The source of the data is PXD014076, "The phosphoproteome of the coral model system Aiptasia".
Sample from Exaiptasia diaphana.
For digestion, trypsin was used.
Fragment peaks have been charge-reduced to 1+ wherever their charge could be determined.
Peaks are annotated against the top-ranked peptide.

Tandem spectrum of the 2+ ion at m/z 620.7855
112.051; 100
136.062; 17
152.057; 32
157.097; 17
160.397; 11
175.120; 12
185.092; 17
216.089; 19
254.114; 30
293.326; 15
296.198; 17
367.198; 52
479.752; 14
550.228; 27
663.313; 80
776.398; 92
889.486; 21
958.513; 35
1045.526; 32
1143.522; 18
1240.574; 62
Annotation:
y1 175.120
y4 550.228
y5 663.313
y6 776.398
y7 889.486
y9 1143.522
b2 185.092
y8-H3PO4 958.513
y8-H3PO4^2 479.752
y9-H3PO4 1045.526
b3-H3PO4 254.114
b4-H3PO4 367.198
a2 157.097
prec 1240.574
Rank 1: PSS(+79.97)IILDMER
Match probability: 99%
Mods: phosphorylation on S3
Chemical formula: C49H86N13O20PS
Mass error: -0.5 ppm
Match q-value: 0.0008
Protein match: RING-type domain-containing protein (A0A913YBC1)
Residues: 2-11
Observed mass: 1239.556 Da
Order not shown by the fragments: D7-E9